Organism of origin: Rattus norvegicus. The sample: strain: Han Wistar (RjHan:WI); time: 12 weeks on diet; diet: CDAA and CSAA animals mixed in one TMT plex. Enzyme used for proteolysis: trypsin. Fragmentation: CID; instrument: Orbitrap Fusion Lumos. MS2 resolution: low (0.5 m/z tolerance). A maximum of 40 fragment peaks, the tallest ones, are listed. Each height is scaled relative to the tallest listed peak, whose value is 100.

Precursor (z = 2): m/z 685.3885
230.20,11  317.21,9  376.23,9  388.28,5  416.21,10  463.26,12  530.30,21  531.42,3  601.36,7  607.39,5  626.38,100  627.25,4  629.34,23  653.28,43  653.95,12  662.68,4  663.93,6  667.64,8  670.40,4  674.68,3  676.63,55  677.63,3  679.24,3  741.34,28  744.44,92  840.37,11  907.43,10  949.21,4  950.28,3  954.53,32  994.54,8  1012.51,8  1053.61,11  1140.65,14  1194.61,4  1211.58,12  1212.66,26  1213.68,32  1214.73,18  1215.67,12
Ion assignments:
- 317.21: b1
- 376.23: y1
- 388.28: a2
- 416.21: b2
- 463.26: y2
- 530.30: b3
- 531.42: b3 isotope
- 601.36: a4
- 626.38: y3
- 627.25: y3 isotope
- 629.34: b4
- 676.63: precursor-18^2+
- 741.34: y4
- 744.44: b5
- 840.37: y5
- 907.43: b6
- 954.53: y6
- 994.54: b7
- 1053.61: y7
Candidates:
- [TMT6plex]-SVNVDYSK[TMT6plex]: 99%
Modified residues: a TMT 6/10/11-plex tag on the N-terminus and a TMT 6/10/11-plex tag on K8; Calculated mass: 1368.7655 Da; Precursor error: -2.2 ppm; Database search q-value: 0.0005; Measured neutral mass: 1368.762 Da; Order not shown by the fragments: none